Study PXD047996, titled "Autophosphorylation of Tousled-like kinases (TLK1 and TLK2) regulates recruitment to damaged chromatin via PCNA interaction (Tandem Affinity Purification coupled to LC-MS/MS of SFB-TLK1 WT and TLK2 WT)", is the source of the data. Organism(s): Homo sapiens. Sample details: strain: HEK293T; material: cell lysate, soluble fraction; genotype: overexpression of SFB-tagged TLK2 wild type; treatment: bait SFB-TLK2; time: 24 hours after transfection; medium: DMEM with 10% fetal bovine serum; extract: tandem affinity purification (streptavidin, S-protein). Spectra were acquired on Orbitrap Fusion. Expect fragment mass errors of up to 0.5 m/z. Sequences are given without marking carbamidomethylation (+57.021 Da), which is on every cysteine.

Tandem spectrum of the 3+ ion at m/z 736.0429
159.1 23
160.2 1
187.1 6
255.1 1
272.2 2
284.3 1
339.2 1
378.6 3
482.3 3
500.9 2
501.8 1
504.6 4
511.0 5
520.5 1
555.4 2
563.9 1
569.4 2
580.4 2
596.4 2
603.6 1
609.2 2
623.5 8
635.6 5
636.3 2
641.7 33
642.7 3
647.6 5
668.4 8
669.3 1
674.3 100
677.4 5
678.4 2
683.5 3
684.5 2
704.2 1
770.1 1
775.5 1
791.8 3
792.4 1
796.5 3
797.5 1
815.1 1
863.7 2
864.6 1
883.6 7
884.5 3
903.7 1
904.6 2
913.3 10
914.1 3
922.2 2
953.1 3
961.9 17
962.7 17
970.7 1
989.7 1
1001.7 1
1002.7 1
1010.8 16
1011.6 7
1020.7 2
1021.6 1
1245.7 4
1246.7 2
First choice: SVPPVARSS(+79.97)PQHSLSNPLPR - likely, 80%; or SVPPVARS(+79.97)SPQHSLSNPLPR - unlikely, 20%
Assigned peaks (first sequence): 159.1 is a2+, 187.1 is b2+, 482.3 is y4+, 511.0 is y9++, 623.5 is y11++, 641.7 is y17+++ or y18-H3PO4+++, 668.4 is y18-H2O+++ or y18-NH3+++, 674.3 is y18+++, 683.5 is y6+, 684.5 is y6+ isotope, 796.5 is y7+, 797.5 is y7+ isotope, 883.6 is y8+, 884.5 is y8+ isotope, 913.3 is y17-H3PO4++ or y16++, 953.1 is y17-H2O++, 961.9 is y17++ or y18-H3PO4++, 1010.8 is y18++, 1020.7 is y9+, 1021.6 is y9+ isotope, 1245.7 is y11+, 1246.7 is y11+ isotope